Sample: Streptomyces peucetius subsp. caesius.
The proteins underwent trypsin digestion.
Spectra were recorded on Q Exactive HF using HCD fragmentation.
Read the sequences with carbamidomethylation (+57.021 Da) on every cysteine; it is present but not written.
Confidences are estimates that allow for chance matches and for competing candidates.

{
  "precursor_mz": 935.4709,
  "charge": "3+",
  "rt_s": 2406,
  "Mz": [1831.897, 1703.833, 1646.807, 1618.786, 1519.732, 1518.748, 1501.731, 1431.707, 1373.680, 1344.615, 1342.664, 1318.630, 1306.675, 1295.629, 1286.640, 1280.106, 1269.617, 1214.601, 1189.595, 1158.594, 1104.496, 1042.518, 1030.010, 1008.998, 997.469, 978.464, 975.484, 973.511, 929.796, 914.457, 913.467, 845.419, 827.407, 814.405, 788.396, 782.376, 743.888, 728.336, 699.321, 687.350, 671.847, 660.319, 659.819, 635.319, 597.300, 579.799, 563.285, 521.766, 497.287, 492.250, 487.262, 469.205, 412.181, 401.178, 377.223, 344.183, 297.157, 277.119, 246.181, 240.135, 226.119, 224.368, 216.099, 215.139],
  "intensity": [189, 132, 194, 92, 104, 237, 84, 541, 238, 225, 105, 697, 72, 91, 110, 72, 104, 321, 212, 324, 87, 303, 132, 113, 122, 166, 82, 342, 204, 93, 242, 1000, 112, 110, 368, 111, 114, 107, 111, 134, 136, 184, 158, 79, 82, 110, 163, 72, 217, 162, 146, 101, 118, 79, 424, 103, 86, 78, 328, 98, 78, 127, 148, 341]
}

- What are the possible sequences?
  * TLEEGQRVEFEISQGQKGPQADMVK - 99%

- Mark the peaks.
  [(215.139, "b2"), (216.099, "internal SQ"), (226.119, "internal PQ"), (246.181, "y2"), (277.119, "internal EF"), (297.157, "internal PQA"), (344.183, "b3"), (377.223, "y3"), (401.178, "internal SQGQ"), (412.181, "internal PQAD"), (487.262, "y9^2+"), (492.250, "y4"), (521.766, "b9^2+"), (563.285, "y5"), (579.799, "y11^2+"), (635.319, "y12-NH3^2+"), (659.819, "b11^2+"), (660.319, "b11^2+ isotope"), (687.350, "y13^2+"), (743.888, "y14^2+"), (788.396, "y7"), (814.405, "b7"), (827.407, "y8-H2O"), (845.419, "y8"), (913.467, "b8"), (929.796, "parent-NH3^3+"), (973.511, "y9"), (1008.998, "b18^2+"), (1042.518, "b9"), (1158.594, "y11"), (1189.595, "b10"), (1214.601, "b22^2+"), (1269.617, "y12-NH3"), (1280.106, "b23^2+"), (1286.640, "y12"), (1295.629, "y23^2+"), (1318.630, "b11"), (1373.680, "y13"), (1431.707, "b12"), (1501.731, "b13-NH3"), (1518.748, "b13"), (1646.807, "b14"), (1703.833, "b15"), (1831.897, "b16")]

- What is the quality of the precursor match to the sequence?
  The calculated m/z comes out at 935.4676, for an error of +3.5 ppm.